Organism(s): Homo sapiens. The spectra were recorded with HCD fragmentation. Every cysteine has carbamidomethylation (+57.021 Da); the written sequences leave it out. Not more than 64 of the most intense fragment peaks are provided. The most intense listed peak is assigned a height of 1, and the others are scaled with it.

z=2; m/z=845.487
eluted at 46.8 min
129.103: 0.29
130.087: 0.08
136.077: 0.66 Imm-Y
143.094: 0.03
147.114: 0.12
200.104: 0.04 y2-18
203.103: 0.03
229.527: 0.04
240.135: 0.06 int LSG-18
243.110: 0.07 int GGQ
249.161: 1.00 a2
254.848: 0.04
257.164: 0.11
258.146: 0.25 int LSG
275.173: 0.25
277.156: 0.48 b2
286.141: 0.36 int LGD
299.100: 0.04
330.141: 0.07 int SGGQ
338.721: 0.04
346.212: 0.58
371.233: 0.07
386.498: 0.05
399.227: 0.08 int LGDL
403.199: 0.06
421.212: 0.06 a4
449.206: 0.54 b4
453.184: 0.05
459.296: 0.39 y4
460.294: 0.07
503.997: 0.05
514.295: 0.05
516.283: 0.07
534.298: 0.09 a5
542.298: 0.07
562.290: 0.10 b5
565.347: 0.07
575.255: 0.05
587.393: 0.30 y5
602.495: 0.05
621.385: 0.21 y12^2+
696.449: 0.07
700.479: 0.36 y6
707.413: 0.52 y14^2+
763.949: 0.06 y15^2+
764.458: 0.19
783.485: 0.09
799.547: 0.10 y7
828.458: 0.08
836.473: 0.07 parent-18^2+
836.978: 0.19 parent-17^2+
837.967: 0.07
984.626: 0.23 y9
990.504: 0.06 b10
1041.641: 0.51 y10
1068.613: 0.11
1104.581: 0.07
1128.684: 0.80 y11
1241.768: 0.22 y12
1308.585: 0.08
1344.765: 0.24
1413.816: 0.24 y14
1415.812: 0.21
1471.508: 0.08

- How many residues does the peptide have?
  It has 16 residues.

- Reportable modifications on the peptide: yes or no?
  No, none to report.

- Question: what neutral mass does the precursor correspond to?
  M = (m/z − 1.00728) × 2 = 1688.959 Da.

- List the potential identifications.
  YLGDLSGGQVLKKIAQ (85%); or YLGDLSGGQVLKIKAQ (15%)
The order of two neighbouring residues is in doubt.

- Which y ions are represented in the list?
  y4, y5, y6, y7, y9, y10, y11, y12, y14 and y15.

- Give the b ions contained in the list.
  b2, b4, b5 and b10.

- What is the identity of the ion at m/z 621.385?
  The ion y12^2+ gives the peak at m/z 621.385; it corresponds to the last 12 residues (LSGGQVLKKIAQ), charge 2+.